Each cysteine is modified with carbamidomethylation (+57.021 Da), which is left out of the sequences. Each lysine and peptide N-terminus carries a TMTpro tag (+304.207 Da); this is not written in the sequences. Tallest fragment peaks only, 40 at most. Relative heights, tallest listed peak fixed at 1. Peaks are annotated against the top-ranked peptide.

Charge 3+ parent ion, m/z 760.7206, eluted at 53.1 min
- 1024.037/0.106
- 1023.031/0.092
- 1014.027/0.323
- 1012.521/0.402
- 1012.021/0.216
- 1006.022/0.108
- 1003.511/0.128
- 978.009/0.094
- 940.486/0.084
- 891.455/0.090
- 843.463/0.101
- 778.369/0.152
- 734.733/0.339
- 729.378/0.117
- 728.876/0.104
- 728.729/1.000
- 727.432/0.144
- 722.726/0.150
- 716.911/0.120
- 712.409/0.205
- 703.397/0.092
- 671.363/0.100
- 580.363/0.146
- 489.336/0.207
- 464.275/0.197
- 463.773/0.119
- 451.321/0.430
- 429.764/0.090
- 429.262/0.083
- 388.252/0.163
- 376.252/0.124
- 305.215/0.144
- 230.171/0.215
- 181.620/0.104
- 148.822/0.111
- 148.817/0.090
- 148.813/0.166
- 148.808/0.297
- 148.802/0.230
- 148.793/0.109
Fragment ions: whole tag (305.215), b1 (376.252), b5^2+ (429.262), b5^2+ M+1 (429.764), y1 (451.321), b6-98^2+ (463.773), b2 (489.336), y2 (580.363), y3 (727.432)
Suggested sequence: ALPRDS[Phospho]LEGDDFEK
ID confidence: 99%
Modified residues: phosphorylation on S6
Molecular formula: C84[13C]14H157N20[15N]4O35P
Calculated monoisotopic mass: 2279.1332 Da
Share of listed intensity explained: 20%
Organism: Mus musculus
Neutral mass: 2279.140 Da

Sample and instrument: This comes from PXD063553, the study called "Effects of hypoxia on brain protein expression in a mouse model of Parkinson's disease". Sampled organism(s): Mus musculus. The study tests whether chronic continuous hypoxia (11% oxygen) prevents neurodegeneration in a mouse Parkinson's disease model made by intrastriatal injection of alpha-synuclein preformed fibrils, with alpha-synuclein monomer as the control. Substantia nigra proteomes and phosphoproteomes from four groups (monomer or fibril injection, each under normoxia or hypoxia) were quantified by TMTpro multiplexing. Substantia nigra lysed in urea/SDS EPPS buffer, reduced, alkylated, SP3 cleanup, Lys-C/trypsin digestion, TMTpro labelling and pooling; Fe-NTA phosphopeptide enrichment, flow-through for total proteome with basic reversed-phase fractionation; Orbitrap Fusion Lumos/Eclipse LC-MS/MS. Conditions of this sample: strain: C57BL/6J; material: substantia nigra; extract: phosphopeptide enrichment (Fe-NTA); method: TMTpro multiplex, Orbitrap LC-MS/MS; mixed conditions: alpha-synuclein monomer or preformed fibril injection, normoxia (21% oxygen) or hypoxia (11% oxygen). The enzyme used for digestion was trypsin. For these spectra the fragmentation method was HCD.